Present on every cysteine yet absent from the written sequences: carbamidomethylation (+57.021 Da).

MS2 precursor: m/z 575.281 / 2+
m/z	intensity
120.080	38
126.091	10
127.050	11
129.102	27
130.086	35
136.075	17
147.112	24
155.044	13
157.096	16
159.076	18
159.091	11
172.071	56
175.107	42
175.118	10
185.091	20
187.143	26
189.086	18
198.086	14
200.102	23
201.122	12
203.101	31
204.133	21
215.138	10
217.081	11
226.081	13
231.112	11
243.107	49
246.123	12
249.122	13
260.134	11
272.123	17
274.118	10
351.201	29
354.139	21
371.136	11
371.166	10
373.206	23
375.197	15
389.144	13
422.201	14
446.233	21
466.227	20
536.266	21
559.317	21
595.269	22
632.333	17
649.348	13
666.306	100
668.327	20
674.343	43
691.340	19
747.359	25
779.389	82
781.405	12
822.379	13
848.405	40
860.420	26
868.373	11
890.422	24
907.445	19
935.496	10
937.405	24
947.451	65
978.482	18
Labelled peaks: y1 +K at 147.112; y3 +NN at 375.197; y4 +A at 446.233; y5 +L at 559.317; y6 +D at 674.343; y7 +W at 860.420; y8 +S at 947.451; b2 +TT at 203.101; y1-18 at 129.102; y1-17 at 130.086; y7-17^2+ at 422.201; b2-18 at 185.091; b3-18 at 272.123; a2 at 175.107; internal SWD at 389.144; W immonium at 159.091
Top candidate: TTSWDLANNK - high, 99%
Monoisotopic mass: 1148.5462 Da | Matched intensity: 29% | Stretches of unproven order: none

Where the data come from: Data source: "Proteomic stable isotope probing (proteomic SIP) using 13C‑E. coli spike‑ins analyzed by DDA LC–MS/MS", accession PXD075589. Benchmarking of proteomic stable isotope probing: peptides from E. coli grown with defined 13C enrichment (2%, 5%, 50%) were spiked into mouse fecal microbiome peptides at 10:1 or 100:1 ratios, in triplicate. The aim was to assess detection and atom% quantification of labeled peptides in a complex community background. Conditions of this sample: organism: mouse gut microbiome with Escherichia coli spike-in; material: feces peptides spiked with E. coli peptides; treatment: 13C-labeled E. coli peptide spike-in; dose: 50 atom% 13C. Protease for the digest: trypsin. The peptide ions were fragmented by HCD; the mass spectrometer was Orbitrap Fusion.